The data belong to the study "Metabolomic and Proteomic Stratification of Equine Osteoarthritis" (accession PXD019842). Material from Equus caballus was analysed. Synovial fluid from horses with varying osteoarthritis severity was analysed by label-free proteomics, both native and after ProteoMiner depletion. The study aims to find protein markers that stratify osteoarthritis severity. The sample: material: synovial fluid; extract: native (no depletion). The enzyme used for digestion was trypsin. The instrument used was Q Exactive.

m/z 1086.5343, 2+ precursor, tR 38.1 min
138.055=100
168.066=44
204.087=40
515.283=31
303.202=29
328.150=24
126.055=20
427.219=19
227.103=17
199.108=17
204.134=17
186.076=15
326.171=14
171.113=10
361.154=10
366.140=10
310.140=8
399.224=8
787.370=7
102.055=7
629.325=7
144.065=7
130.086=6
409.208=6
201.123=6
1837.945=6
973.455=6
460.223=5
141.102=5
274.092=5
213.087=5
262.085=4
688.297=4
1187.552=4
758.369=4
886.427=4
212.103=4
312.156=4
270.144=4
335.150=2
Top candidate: no reliable match